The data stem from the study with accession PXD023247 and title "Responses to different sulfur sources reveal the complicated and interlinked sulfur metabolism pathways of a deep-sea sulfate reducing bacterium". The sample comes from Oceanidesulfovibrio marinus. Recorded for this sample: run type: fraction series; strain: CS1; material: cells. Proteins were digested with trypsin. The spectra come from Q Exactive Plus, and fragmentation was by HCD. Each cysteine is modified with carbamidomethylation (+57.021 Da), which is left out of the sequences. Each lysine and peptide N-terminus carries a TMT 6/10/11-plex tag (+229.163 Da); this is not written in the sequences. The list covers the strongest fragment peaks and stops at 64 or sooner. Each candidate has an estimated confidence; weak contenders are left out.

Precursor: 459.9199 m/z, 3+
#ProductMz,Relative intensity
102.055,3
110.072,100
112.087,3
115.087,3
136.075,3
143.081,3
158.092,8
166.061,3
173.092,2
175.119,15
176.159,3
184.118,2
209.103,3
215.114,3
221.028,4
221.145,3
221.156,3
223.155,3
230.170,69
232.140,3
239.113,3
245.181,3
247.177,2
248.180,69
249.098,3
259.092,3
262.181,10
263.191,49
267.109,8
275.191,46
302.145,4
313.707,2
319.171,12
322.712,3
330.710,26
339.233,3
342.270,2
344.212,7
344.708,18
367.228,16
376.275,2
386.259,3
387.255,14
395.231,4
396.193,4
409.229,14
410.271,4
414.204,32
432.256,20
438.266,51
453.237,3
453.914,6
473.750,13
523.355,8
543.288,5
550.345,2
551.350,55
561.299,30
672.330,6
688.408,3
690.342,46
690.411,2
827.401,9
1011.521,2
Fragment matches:
102.055 immonium E
110.072 immonium H
112.087 immonium R-NH3
158.092 y1-NH3
175.119 y1
184.118 b1^2
215.114 y2-NH3
230.170 intact tag
232.140 y2
239.113 HE-CO internal
249.098 HE-H2O internal
259.092 EE internal
267.109 HE internal
302.145 y3-NH3
319.171 y3
339.233 a1
344.708 b4^2
367.228 b1
409.229 b5^2
410.271 a2
414.204 y7^2
432.256 y4
438.266 b2
453.914 precursor-H2O^3
473.750 b6^2
523.355 a3
543.288 y5-H2O
551.350 b3
561.299 y5
672.330 y6-H2O
688.408 b4
690.342 y6
827.401 y7
1011.521 y9
Candidates: {"HAIHEELSGR": "99%"}
Chemical formula: C56[13C]4H97N18[15N]O18
Monoisotopic mass: 1376.7364 Da
Precursor mass error: +1.1 ppm
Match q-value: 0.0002